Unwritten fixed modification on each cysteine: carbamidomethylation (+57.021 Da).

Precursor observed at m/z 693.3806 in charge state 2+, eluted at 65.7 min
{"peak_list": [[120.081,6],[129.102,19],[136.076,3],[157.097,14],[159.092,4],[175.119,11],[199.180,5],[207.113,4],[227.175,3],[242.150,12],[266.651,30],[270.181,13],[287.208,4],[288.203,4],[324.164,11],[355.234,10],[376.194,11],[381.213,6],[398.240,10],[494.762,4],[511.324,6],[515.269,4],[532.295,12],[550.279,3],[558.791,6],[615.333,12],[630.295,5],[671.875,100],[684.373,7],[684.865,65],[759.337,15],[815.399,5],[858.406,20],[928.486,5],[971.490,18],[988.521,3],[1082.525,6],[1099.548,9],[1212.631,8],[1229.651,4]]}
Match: [Carbamyl]-LLQLVEDRGSGR 0.99
Chemical formula: C57H100N20O20
Precursor mass error: +3.2 ppm
Measured neutral mass: 1384.747 Da
Order taken from the database: V5-E6, G9-G11
Peak assignments: y1+ 175.12, y4+ 376.19, y5+ 532.30, y6++ 324.16, y9+ 988.52, y9++ 494.76, y10++ 558.79, y11+ 1229.65, y11++ 615.33, b1+ 157.10, b2+ 270.18, b3+ 398.24, b4+ 511.32, y5-NH3+ 515.27, y6-NH3+ 630.30, y7-NH3+ 759.34, y8-NH3+ 858.41, y9-NH3+ 971.49, y10-NH3+ 1099.55, y10-NH3++ 550.28, y11-NH3+ 1212.63, b3-NH3+ 381.21, a1+ 129.10, parent-H2O++ 684.37, parent-NH3++ 684.87, int LQ 242.15, int LQL 355.23

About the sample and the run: Sample from Homo sapiens. Recorded for this sample: clinical group: histologically normal; time: adult; material: natural killer cells; extract: basic reversed-phase peptide fractionation; method: basic reversed-phase fractionation, LTQ Orbitrap Elite; fraction: 21. The proteins underwent trypsin digestion. Dissociation method: HCD.